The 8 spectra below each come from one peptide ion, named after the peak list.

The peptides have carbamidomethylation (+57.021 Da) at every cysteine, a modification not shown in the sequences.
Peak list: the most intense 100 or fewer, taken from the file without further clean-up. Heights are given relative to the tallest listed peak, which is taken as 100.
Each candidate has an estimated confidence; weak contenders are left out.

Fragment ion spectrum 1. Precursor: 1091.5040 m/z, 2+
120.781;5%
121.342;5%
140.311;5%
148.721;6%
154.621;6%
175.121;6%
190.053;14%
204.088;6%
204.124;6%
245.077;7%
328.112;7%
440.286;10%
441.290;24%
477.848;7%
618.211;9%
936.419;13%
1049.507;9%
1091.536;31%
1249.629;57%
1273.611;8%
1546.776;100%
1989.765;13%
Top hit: [Acetyl]-M[Oxidation]DETTPTVSLISCMHFVR
ID confidence: fairly confident
Not ruled out: -
Monoisotopic mass: 2180.9904 Da; Share of listed intensity explained: 61%; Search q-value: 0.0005
Marked peaks:
175.121  y1
190.053  b1
245.077  internal DE
618.211  b5-H2O
936.419  y7
1049.507  y8
1249.629  y10
1546.776  y13

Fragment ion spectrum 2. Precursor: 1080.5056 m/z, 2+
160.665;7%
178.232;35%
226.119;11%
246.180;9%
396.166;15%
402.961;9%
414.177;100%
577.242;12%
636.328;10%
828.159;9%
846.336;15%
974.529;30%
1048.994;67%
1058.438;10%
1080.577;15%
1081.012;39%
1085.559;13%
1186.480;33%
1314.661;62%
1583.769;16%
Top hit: EFHYGPDPDQPQINFEVK
ID confidence: fairly confident
Not ruled out: -
Monoisotopic mass: 2158.9960 Da; Share of listed intensity explained: 65%; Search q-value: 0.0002
Marked peaks:
226.119  internal QP
246.180  y2
396.166  b3-H2O
414.177  b3
577.242  b4
636.328  y5
846.336  b7
974.529  y8
1058.438  b9
1085.559  y9-NH3
1186.480  b10
1314.661  y11
1583.769  y14

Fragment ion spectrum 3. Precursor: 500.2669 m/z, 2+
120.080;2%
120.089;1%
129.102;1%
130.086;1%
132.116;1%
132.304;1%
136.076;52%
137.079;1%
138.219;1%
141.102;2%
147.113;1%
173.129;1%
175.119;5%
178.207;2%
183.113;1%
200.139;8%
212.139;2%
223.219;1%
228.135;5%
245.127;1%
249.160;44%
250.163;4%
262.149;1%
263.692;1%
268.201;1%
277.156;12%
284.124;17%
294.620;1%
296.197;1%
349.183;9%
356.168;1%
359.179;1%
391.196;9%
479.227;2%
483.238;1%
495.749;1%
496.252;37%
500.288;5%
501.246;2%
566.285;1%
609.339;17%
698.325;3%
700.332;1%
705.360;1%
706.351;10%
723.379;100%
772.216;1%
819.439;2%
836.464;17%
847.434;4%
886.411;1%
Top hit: YLNIFSSR
ID confidence: confident
Not ruled out: -
Monoisotopic mass: 998.5185 Da; Share of listed intensity explained: 85%; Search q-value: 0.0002
Marked peaks:
120.080  imm. F
136.076  imm. Y
137.079  imm. Y isotope
175.119  y1
200.139  internal LN-CO
228.135  internal LN
245.127  y2-NH3
249.160  a2
250.163  a2 isotope
262.149  y2
277.156  b2
349.183  y3
391.196  b3
479.227  y4-NH3
496.252  y4
609.339  y5
705.360  y6-H2O
706.351  y6-NH3
723.379  y6
819.439  y7-NH3
836.464  y7

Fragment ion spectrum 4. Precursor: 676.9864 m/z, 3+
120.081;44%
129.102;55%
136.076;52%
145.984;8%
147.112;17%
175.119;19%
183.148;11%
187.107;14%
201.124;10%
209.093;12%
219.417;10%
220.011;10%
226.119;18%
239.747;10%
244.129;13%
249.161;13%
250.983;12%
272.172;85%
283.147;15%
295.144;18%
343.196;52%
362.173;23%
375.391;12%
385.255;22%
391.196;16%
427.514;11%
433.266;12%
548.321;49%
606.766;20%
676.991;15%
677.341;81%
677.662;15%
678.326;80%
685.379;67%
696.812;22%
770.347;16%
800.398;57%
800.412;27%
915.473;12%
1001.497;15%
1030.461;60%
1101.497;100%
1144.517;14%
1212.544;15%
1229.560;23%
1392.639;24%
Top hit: KDVFFYQADDDHYIPR
ID confidence: confident
Not ruled out: -
Monoisotopic mass: 2027.9377 Da; Share of listed intensity explained: 61%; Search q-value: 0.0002
Marked peaks:
120.081  imm. F
136.076  imm. Y
175.119  y1
226.119  b2-H2O
244.129  b2
272.172  y2
295.144  internal FF
343.196  b3
362.173  internal DVF
385.255  y3
548.321  y4
606.766  b10-NH3++
676.991  parent+++
685.379  y5
696.812  y11++
770.347  y12++
800.398  b6
800.412  y6
1030.461  y8
1101.497  y9
1229.560  b10

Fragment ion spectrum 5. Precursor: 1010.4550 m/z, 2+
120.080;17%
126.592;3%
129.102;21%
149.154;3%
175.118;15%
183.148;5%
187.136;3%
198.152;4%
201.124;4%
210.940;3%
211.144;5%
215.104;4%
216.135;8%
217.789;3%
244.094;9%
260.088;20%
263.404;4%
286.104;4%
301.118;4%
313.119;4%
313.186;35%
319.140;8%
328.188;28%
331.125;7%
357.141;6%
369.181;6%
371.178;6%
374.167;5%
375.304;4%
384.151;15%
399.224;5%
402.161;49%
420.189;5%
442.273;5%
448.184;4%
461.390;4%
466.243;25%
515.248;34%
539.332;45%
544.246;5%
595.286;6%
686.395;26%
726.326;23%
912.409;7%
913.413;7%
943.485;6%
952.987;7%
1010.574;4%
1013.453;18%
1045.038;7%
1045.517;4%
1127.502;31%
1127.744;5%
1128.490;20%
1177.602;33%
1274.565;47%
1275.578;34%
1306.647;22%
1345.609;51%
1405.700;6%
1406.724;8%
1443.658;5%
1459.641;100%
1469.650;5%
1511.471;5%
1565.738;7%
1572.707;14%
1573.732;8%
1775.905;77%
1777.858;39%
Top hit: FGNELNAFNTWMEGAYR
ID confidence: confident
Not ruled out: -
Monoisotopic mass: 2018.8945 Da; Share of listed intensity explained: 39%; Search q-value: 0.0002
Marked peaks:
120.080  imm. F
175.118  y1
301.118  internal GNE
319.140  b3
420.189  a4
448.184  b4
466.243  y4
544.246  b5-NH3
595.286  y5
726.326  y6
912.409  y7
913.413  y7 isotope
1013.453  y8
1127.502  y9
1274.565  y10
1275.578  y10 isotope
1345.609  y11
1459.641  y12
1572.707  y13

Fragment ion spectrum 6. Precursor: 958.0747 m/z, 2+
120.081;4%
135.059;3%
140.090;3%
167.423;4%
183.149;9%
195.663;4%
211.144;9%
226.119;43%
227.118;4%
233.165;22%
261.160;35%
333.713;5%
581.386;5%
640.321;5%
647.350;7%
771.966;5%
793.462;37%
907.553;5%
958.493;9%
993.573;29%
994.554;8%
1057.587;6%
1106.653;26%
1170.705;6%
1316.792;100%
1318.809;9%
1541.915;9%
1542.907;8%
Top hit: LFLPQPILSLPDLHALK
ID confidence: fairly confident
Not ruled out: -
Monoisotopic mass: 1914.1343 Da; Share of listed intensity explained: 82%; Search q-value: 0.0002
Marked peaks:
120.081  imm. F
183.149  internal LP-CO
211.144  internal LP
226.119  internal PQ
233.165  a2
261.160  b2
581.386  y5
647.350  internal PDLHAL
793.462  y7
993.573  y9
1106.653  y10
1316.792  y12
1541.915  y14
1542.907  y14 isotope

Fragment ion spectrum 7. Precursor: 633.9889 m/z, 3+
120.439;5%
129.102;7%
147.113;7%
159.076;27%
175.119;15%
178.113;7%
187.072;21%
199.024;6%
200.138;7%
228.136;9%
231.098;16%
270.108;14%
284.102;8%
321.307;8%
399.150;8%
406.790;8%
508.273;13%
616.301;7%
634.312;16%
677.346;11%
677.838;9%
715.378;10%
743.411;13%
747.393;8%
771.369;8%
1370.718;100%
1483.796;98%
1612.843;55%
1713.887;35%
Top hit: DATEIQNIQVGEGDVRR
ID confidence: fairly confident
Not ruled out: -
Monoisotopic mass: 1898.9446 Da; Share of listed intensity explained: 79%; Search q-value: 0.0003
Marked peaks:
159.076  a2
175.119  y1
187.072  b2
200.138  internal NI-CO
228.136  internal NI
231.098  internal TE
270.108  b3-H2O
399.150  b4-H2O
508.273  y9++
677.346  y12-NH3++
771.369  y7-NH3
1370.718  y12
1483.796  y13
1612.843  y14
1713.887  y15

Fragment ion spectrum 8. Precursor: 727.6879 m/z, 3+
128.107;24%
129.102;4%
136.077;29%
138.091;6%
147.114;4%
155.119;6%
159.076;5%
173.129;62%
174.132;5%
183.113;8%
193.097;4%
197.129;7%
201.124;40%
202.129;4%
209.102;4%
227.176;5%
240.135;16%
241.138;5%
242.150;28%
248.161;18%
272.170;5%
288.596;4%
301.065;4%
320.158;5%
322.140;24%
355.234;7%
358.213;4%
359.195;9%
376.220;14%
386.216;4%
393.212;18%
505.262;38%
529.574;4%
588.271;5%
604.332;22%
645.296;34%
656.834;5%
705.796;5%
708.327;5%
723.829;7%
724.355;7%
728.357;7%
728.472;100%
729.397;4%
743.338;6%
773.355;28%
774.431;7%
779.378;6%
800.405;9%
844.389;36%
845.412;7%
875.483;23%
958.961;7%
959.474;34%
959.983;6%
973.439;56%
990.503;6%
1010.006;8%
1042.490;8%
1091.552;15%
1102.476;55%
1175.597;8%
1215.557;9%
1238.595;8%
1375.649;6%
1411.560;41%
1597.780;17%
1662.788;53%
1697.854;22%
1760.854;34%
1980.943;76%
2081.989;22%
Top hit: VTGYVSQAHM[Oxidation]TDTGIVEQTK
ID confidence: confident
Not ruled out: -
Monoisotopic mass: 2180.0419 Da; Share of listed intensity explained: 44%; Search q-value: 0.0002
Marked peaks:
129.102  y1-H2O
136.077  imm. Y
147.114  y1
159.076  internal TG
173.129  a2
174.132  a2 isotope
183.113  b2-H2O
201.124  b2
202.129  b2 isotope
209.102  internal AH
240.135  b3-H2O
241.138  b3-H2O isotope
248.161  y2
320.158  internal GYV
322.140  internal TGY
358.213  y3-H2O
359.195  y3-NH3
376.220  y3
505.262  y4
604.332  y5
723.829  b14-H2O++
774.431  y7
875.483  y8
990.503  y9
1091.552  y10
1238.595  y11
1375.649  y12
1597.780  y15-CH4SO
1760.854  y16
1980.943  y18
2081.989  y19

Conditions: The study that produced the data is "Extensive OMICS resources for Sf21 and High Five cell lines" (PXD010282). Species listed for the study: Spodoptera frugiperda and Trichoplusia ni. Cell pellets lysed by sonication in RapiGest, reduced/alkylated, TCA precipitated, LysC/trypsin digested, HLB desalted, offline high-pH RP fractionation into 10 pooled fractions; nanoLC-MS/MS DDA HCD on Orbitrap Fusion Lumos. The sample was digested using trypsin. Processing: isotope clusters collapsed and converted to charge 1; other peaks left as measured.